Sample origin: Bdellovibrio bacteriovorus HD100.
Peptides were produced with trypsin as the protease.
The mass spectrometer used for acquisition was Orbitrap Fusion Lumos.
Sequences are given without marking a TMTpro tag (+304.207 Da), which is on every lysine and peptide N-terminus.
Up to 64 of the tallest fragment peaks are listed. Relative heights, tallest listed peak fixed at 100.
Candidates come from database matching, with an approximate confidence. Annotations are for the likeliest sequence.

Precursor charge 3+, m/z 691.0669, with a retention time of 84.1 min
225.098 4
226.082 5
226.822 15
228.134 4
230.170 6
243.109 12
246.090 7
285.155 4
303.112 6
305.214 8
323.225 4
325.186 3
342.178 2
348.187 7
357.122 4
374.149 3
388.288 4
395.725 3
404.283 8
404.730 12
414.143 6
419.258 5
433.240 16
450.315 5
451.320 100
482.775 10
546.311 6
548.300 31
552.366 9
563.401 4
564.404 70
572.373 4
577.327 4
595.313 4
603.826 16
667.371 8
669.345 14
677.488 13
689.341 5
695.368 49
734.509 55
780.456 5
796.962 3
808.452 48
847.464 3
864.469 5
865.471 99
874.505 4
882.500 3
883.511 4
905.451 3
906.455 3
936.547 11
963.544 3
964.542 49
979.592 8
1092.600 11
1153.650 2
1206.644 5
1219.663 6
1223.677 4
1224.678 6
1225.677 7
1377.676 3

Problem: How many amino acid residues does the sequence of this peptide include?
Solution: It contains 13 residues.

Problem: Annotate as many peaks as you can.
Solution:
- 228.134: int VQ
- 243.109: int QN
- 246.090: int NM
- 285.155: int GVQ
- 303.112: int NMG
- 305.214: tag ion
- 342.178: int VQN
- 374.149: int QNM
- 419.258: b1
- 451.320: y1
- 548.300: b2
- 564.404: y2
- 667.371: a3
- 677.488: y3
- 695.368: b3
- 734.509: y4
- 780.456: a4
- 808.452: b4
- 847.464: b5-H2O
- 865.471: b5
- 936.547: a6
- 964.542: b6
- 979.592: y6
- 1092.600: b7
- 1206.644: b8
- 1377.676: b10-NH3

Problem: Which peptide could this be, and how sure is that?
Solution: NEFLGVQNMGLIK
Conf.: secure

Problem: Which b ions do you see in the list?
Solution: b1, b2, b3, b4, b5, b6, b7 and b8.

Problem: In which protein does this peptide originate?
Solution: Uncharacterized protein (Bd2223, Q6ML03), residues 84 to 96.